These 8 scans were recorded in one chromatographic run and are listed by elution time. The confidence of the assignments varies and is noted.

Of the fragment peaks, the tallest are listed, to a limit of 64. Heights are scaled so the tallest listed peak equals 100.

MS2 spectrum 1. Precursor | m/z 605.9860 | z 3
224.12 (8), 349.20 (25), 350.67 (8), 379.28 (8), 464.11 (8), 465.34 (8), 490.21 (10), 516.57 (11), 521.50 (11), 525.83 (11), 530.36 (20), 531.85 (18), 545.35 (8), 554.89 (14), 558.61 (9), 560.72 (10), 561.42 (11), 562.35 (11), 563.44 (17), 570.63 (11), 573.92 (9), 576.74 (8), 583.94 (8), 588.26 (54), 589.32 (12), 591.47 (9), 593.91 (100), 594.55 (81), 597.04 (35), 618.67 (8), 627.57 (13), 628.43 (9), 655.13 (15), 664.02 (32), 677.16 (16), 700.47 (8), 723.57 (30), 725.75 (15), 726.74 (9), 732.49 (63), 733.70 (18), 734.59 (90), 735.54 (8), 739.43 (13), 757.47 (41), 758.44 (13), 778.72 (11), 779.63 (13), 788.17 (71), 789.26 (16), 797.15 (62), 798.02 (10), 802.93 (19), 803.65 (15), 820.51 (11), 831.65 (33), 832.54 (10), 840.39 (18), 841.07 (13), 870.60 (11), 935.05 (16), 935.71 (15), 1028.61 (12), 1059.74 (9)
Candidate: SK[Label:13C(6)15N(2)]EHANIGTIGHVDHGK[Label:13C(6)15N(2)], probability 0.99
Calculated monoisotopic mass: 1814.9358 Da | Protein match: Elongation factor Tu (tuf, A6QEK0) | Observed mass: 1814.936 Da | Order not shown by the fragments: S1-K2, N6-I7, G8-T9
Interpreted peaks: 224.12 = b2; 349.20 = y3; 379.28 = y7++; 464.11 = y4; 490.21 = b4; 521.50 = b10-H2O++; 530.36 = b10++; 531.85 = y15+++; 545.35 = y5-H2O; 561.42 = b5; 563.44 = y5; 627.57 = b12++; 664.02 = y13++; 677.16 = b13++; 700.47 = y6; 732.49 = y14++; 734.59 = b14++; 739.43 = y7-H2O; 757.47 = y7; 758.44 = y7 M+1; 788.17 = y15-H2O++ or b7; 797.15 = y15++; 802.93 = b15++; 831.65 = b16++; 870.60 = y8; 1028.61 = y10; 1059.74 = b10

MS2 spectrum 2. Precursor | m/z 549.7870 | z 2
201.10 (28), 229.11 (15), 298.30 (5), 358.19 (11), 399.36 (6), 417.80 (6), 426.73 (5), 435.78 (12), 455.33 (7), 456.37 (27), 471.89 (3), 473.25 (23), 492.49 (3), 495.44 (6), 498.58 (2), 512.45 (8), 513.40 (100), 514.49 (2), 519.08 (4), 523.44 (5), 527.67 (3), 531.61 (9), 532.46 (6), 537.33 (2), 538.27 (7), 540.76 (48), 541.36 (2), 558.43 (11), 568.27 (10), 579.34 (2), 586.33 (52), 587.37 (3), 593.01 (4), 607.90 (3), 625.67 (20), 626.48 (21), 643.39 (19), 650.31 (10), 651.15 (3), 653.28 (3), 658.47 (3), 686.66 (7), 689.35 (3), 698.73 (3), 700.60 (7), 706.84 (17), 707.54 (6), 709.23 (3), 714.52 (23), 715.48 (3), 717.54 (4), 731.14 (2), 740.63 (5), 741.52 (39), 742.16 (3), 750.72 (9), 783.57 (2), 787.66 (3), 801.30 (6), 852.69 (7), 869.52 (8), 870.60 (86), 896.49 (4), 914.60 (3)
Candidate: DIEDLGGTLR[Label:13C(6)15N(4)], probability 0.99
Calculated monoisotopic mass: 1097.5592 Da | Protein match: CTP synthase (pyrG, A6QIX1) | Observed mass: 1097.559 Da | Order not shown by the fragments: D1-I2
Interpreted peaks: 201.10 = a2; 229.11 = b2; 298.30 = y2; 358.19 = b3; 399.36 = y3; 435.78 = y8++; 455.33 = b4-H2O; 456.37 = y4; 473.25 = b4; 495.44 = y5-H2O; 513.40 = y5; 514.49 = y5 M+1; 540.76 = precursor-H2O++; 568.27 = b5-H2O; 586.33 = b5; 587.37 = b5 M+1; 626.48 = y6; 643.39 = b6; 741.52 = y7; 870.60 = y8; 896.49 = b9-H2O; 914.60 = b9

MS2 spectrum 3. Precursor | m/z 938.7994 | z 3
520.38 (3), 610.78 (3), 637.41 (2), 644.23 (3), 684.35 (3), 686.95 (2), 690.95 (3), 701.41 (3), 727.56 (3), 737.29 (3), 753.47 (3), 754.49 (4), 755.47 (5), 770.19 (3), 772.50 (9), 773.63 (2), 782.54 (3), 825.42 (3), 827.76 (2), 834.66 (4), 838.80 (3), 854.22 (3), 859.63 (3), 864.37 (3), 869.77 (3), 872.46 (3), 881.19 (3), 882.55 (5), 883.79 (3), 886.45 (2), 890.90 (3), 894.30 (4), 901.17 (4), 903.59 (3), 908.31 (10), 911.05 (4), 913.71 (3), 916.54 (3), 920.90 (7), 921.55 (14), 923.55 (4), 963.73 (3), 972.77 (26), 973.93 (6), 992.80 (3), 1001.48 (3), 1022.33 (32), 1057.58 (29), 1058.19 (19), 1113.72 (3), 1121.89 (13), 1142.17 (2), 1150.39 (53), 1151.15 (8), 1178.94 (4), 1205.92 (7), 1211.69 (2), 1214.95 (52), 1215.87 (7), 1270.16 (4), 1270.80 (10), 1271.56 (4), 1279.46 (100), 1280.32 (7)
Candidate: [Carbamidomethyl]-SLEEGQAVEFEVVEGDRGPQAANVVK, probability 0.60
Observed mass: 2813.376 Da
Interpreted peaks: 701.41 = b6; 772.50 = b7; 773.63 = b7 M+1; 908.31 = y17++; 972.77 = y18++; 1022.33 = y19++; 1057.58 = y20++; 1121.89 = y21++; 1150.39 = y22++; 1211.69 = y12; 1214.95 = y23++; 1279.46 = y24++

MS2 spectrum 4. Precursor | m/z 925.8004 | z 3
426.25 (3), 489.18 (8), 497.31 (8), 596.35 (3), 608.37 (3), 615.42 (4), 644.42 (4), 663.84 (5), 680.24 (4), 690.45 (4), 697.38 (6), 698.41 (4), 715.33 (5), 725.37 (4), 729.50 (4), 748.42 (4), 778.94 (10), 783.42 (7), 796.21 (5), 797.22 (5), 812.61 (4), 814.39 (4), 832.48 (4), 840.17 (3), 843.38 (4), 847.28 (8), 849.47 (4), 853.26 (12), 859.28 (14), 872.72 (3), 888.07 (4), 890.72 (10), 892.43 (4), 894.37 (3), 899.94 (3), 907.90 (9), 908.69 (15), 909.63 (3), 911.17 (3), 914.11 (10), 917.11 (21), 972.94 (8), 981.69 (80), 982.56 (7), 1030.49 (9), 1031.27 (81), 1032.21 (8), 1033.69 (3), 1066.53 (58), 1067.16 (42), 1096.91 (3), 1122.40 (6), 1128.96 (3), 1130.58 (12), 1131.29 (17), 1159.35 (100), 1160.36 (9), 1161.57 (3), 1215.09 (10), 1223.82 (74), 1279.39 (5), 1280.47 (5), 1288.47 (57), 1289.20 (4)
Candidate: SLEEGQAVEFEVVEGDR[Label:13C(6)15N(4)]GPQAANVVK[Label:13C(6)15N(2)], probability 0.99
Calculated monoisotopic mass: 2774.3842 Da | Protein match: Cold shock protein CspA (cspA, Q7A2R8) | Observed mass: 2774.379 Da | Order not shown by the fragments: S1-L2, F10-E11, V13-K26
Interpreted peaks: 644.42 = b6; 697.38 = b7-H2O; 715.33 = b7; 729.50 = y14++; 778.94 = y15++; 814.39 = b8; 853.26 = y24-H2O+++; 859.28 = y24+++; 907.90 = y17-H2O++; 917.11 = y17++; 981.69 = y18++; 1031.27 = y19++; 1066.53 = y20++; 1130.58 = y21++; 1159.35 = y22++; 1215.09 = y23-NH3++ or y23-H2O++; 1223.82 = y23++; 1288.47 = y24++

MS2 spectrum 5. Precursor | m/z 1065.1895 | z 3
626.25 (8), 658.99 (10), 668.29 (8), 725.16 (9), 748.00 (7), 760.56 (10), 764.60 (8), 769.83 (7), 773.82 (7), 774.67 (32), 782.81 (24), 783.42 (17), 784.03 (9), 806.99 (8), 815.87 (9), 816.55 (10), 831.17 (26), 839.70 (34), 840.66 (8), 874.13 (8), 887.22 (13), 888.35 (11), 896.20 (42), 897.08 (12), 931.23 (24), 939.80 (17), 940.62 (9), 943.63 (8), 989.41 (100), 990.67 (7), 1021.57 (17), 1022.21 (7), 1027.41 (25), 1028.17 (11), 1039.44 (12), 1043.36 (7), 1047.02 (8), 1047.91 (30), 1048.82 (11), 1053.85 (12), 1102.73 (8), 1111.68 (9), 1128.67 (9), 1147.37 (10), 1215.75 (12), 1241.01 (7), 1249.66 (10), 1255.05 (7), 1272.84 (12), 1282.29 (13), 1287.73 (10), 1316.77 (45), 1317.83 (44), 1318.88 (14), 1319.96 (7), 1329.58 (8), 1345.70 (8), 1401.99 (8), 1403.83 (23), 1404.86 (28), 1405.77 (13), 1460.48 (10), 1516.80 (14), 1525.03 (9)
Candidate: NN[Deamidated]GGGHLNHSLFWELLSPNSEEKGTVVEK, probability 0.35 / NNGGGHLN[Deamidated]HSLFWELLSPNSEEKGTVVEK, probability 0.15
The site of the modification is ambiguous.
Observed mass: 3192.547 Da
Interpreted peaks under the best match: 658.99 = y12++ or b18+++; 760.56 = y7; 773.82 = b14-H2O++; 782.81 = b14++; 815.87 = y15++; 839.70 = b15++; 874.13 = b24+++; 887.22 = b16-H2O++; 896.20 = b16++; 939.80 = b17++; 989.41 = b10; 1027.41 = y28+++; 1047.02 = y18++; 1249.66 = b12; 1316.77 = y12; 1317.83 = y12 M+1; 1403.83 = y13; 1516.80 = y14

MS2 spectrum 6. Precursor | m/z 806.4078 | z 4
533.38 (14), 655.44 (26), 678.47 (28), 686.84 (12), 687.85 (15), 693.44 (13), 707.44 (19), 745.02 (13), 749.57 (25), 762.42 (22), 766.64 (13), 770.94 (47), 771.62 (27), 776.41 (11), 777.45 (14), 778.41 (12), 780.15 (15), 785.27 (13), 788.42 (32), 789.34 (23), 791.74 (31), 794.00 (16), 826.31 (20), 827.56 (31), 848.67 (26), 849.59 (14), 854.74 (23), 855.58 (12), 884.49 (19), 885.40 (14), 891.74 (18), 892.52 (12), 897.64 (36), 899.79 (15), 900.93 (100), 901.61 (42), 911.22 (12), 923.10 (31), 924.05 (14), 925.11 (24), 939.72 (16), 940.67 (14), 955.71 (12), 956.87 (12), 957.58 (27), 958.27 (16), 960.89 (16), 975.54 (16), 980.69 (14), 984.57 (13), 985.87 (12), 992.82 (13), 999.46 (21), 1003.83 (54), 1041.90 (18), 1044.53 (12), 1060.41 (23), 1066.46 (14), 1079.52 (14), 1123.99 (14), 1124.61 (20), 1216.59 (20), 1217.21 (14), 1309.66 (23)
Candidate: TFQGVTEDSTNEIFLR[Label:13C(6)15N(4)]PETAQGIFVNYK[Label:13C(6)15N(2)], probability 0.90
Calculated monoisotopic mass: 3221.6000 Da | Protein match: Glycine--tRNA ligase (glyQS, A6QHA8) | Observed mass: 3221.602 Da | Order not shown by the fragments: T1-V5, T6-T10, N11-E12, P17-Q21, F24-K28
Interpreted peaks: 533.38 = b5; 678.47 = y5; 770.94 = y13++; 791.74 = y6; 827.56 = y14++; 848.67 = y7; 849.59 = y7 M+1; 897.64 = y23+++; 900.93 = y15++; 925.11 = b16++; 957.58 = y16++; 1066.46 = b10; 1079.52 = y18++ or b19-H2O++; 1309.66 = b12

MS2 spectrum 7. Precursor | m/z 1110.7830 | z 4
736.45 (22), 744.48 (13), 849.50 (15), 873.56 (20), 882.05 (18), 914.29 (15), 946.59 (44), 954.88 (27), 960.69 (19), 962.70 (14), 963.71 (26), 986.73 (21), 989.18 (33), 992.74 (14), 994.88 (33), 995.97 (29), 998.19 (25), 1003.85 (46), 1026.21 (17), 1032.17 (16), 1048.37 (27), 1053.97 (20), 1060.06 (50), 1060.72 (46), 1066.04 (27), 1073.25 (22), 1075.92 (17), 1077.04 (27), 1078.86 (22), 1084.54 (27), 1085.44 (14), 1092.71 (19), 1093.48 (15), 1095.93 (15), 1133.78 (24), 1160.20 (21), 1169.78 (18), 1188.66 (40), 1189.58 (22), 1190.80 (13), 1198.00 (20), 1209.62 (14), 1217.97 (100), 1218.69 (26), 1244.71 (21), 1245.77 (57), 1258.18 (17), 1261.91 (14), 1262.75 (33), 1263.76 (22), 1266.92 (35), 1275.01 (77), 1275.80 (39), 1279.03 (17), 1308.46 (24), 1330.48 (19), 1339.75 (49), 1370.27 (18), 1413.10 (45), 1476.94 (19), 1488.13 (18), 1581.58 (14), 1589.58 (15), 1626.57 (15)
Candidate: ELKEEHGYFEPQQFENPAN[Deamidated]PEVHELTTGPELLQQFEGK, probability 0.30 / ELKEEHGYFEPQQFEN[Deamidated]PANPEVHELTTGPELLQQFEGK, probability 0.25 / ELKEEHGYFEPQQFENPANPEVHELTTGPELLQQFEGK isolated at M+1, probability 0.20
Observed mass: 4439.103 Da
Interpreted peaks under the best match: 736.45 = y6; 744.48 = b12++; 849.50 = y7; 882.05 = b14++; 914.29 = y16++; 946.59 = b15++; 962.70 = y8; 963.71 = y17++; 986.73 = b8; 1003.85 = b16++; 1077.04 = y19++; 1133.78 = b9; 1169.78 = y21++; 1188.66 = y10; 1189.58 = y10 M+1; 1217.97 = y22++; 1244.71 = b10-H2O; 1245.77 = y11; 1258.18 = b21++; 1262.75 = b10; 1263.76 = b10 M+1; 1275.01 = y23++; 1339.75 = y24++; 1413.10 = y25++ or b36+++

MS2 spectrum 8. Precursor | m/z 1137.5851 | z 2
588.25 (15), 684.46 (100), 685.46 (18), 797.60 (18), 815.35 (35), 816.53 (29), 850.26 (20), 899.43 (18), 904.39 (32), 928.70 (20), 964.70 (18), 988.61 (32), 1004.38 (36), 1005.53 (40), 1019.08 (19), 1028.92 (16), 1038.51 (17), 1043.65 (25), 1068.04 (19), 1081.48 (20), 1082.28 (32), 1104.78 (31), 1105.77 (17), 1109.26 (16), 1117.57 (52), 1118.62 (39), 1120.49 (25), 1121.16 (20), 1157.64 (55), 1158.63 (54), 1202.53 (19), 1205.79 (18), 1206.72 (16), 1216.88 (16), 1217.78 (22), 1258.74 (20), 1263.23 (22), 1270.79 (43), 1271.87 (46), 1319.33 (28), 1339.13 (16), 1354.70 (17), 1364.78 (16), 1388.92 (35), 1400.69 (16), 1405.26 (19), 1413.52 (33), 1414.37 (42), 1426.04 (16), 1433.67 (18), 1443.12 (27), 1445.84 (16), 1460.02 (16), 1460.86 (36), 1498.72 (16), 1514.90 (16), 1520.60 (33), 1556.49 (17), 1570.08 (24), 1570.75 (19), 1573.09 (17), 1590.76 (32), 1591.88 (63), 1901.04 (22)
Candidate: DALEVFEEAINN[Deamidated]IMPVLEVK, probability 0.80 / DALEVFEEAIN[Deamidated]NIMPVLEVK, probability 0.10
The site of the modification is ambiguous.
Protein match: Small ribosomal subunit protein uS7 (rpsG, A6QEJ8) | Observed mass: 2273.156 Da
Interpreted peaks under the best match: 684.46 = y6; 685.46 = y6 M+1; 815.35 = y7; 928.70 = y8; 1004.38 = b9; 1043.65 = y9; 1117.57 = b10; 1118.62 = b10 M+1; 1157.64 = y10; 1270.79 = y11; 1590.76 = b14

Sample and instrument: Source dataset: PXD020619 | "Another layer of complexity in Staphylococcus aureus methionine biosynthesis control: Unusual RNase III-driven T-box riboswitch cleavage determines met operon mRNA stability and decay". Sample organism: Staphylococcus aureus subsp. aureus str. Newman. Protein digestion was performed with trypsin. Ion dissociation was performed by CID. Expect fragment mass errors of up to 0.5 m/z.